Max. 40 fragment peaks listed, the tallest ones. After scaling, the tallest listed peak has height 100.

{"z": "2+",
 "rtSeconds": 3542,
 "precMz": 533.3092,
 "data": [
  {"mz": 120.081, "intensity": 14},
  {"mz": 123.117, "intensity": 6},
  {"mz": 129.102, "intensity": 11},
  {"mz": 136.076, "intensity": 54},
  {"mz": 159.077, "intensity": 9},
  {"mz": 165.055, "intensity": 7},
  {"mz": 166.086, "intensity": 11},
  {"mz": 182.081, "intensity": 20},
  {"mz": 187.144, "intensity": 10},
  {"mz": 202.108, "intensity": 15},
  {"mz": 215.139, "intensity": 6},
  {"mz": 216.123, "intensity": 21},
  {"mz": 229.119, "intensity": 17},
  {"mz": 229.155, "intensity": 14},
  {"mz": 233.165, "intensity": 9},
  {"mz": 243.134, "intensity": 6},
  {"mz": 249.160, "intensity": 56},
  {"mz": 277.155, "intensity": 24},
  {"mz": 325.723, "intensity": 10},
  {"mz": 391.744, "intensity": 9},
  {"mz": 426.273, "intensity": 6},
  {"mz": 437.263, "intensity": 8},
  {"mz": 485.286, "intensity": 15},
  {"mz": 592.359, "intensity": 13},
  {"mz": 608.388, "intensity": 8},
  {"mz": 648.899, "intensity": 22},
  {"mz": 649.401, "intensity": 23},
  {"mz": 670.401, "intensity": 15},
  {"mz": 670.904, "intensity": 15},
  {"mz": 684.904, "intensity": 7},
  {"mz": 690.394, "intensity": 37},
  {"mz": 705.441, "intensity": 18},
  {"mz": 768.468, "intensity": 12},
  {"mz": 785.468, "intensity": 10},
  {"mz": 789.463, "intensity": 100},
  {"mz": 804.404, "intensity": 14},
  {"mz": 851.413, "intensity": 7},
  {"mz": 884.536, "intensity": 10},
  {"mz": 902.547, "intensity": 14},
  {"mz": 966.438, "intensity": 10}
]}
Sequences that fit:
  YLVGRPVVY, probability 99%
Theoretical neutral mass: 1064.6019 Da | Explained intensity: 47% | Cleavages seen: 5 of 8 | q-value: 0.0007 | Protein match: Transmembrane protein 41B (TMEM41B, Q5BJD5) | Protein positions: 168-176 | Taxon: Homo sapiens | Measured neutral mass: 1064.604 Da | Residues the ladder does not order: G4-V7
Identified fragments:
136.076  Imm-Y
182.081  y1
249.160  a2
277.155  b2
690.394  y6
785.468  b7
789.463  y7
884.536  b8
902.547  y8

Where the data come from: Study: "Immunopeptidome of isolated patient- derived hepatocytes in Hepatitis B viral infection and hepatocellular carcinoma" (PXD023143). Organism(s): Homo sapiens. Experimental condition: extract: HLA-I bound peptides (immunoprecipitation). Sample preparation did not include digestion with a protease. Acquired on Orbitrap Fusion Lumos with HCD.